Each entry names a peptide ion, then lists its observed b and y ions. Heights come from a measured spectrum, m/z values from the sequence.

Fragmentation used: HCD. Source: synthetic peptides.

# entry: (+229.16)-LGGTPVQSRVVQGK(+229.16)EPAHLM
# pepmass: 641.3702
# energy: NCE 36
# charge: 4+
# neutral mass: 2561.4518
m/z (Th);Intensity;label
150.0583;3;y1
263.1424;7;y2
343.2543;4;b1
400.2013;6;y3
400.2757;1;b2
457.2972;2;b3
479.9410;3;y11+++
558.3448;15;b4
563.3325;3;b9++
568.2912;2;y5
612.8668;1;b10++
622.7157;6;b14+++
662.4009;2;b11++
665.7299;37;b15+++
698.0808;12;b16+++
721.7598;100;b17+++
726.4302;2;b12++
754.4661;4;b6
754.9410;1;b13++
767.4462;17;b18+++
1003.0643;1;y16++
//

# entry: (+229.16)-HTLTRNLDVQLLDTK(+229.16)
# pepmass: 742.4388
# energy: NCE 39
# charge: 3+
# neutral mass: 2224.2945
m/z (Th);Intensity;label
367.2291;31;b1
376.2757;77;y1
419.7585;9;b5++
468.2768;45;b2
476.7799;7;b6++
477.3234;100;y2
533.3220;5;b7++
581.3608;21;b3
590.8354;67;b8++
592.3503;43;y3
640.3696;12;b9++
682.4086;17;b4
704.3989;28;b10++
705.4344;28;y4
760.9410;5;b11++
772.4539;4;y11++
818.5185;12;y5
874.9965;5;b13++
946.5771;8;y6
952.5526;8;b6
1045.6455;12;y7
1180.6636;24;b8
//

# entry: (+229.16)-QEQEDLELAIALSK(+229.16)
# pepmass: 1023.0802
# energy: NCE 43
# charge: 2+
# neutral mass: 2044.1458
m/z (Th);Intensity;label
358.2288;91;b1
376.2757;57;y1
463.3078;68;y2
487.2714;72;b2
576.3918;31;y3
615.3300;32;b3
647.4290;39;y4
744.3726;20;b4
760.5130;13;y5
831.5501;14;y6
859.3995;100;b5
944.6342;4;y7
972.4836;23;b6
1101.5261;54;b7
1214.6102;20;b8
1285.6473;16;b9
1398.7314;3;b10
1469.7686;1;b11
//

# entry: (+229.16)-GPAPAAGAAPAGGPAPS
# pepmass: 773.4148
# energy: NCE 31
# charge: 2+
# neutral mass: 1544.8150
m/z (Th);Intensity;label
203.1026;100;y2
274.1397;2;y3
371.1925;7;y4
428.2140;4;y5
455.2816;7;b3
485.2354;3;y6
623.3714;5;b5
653.3253;18;y8
694.4086;7;b6
724.3624;2;y9
751.4300;5;b7
822.4671;20;b8
893.5042;74;b9
1061.5941;12;b11
1118.6156;9;b12
1175.6371;21;b13
1343.7269;19;b15
//

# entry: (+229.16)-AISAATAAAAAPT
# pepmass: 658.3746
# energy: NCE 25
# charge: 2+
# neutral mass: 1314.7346
m/z (Th);Intensity;label
217.1183;100;y2
288.1554;11;y3
414.2914;1;b2
572.3605;1;b4
643.3976;4;b5
744.4453;3;b6
815.4824;7;b7
886.5195;10;b8
957.5566;11;b9
1028.5938;22;b10
1099.6309;44;b11
//

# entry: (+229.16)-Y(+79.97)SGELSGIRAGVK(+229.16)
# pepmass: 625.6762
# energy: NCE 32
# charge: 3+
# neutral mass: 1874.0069
m/z (Th);Intensity;label
376.2757;32;y1
380.2556;13;y5++
436.7976;11;y6++
465.3083;31;y7++
473.1999;9;b1
475.3441;8;y2
508.8243;37;y8++
532.3656;37;y3
560.2319;6;b2
565.3664;100;y9++
603.4027;53;y4
617.2534;8;b3
629.8876;8;y10++
636.8130;47;b9++
658.3984;8;y11++
672.3315;12;b10++
701.9144;23;y12++
746.2960;45;b4
750.3765;9;b12++
946.4120;8;b6
1003.4335;9;b7
//

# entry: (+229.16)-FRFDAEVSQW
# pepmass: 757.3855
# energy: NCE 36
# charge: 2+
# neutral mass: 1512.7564
m/z (Th);Intensity;label
205.0972;23;y1
333.1557;4;y2
377.2386;5;b1
420.1878;3;y3
433.7397;7;b5++
498.2610;100;b6++
533.3397;7;b2
547.7952;30;b7++
591.3113;25;b8++
655.3406;31;b9++
680.4081;3;b3
795.4351;43;b4
866.4722;9;b5
995.5148;96;b6
1094.5833;22;b7
1181.6152;28;b8
1309.6738;13;b9
//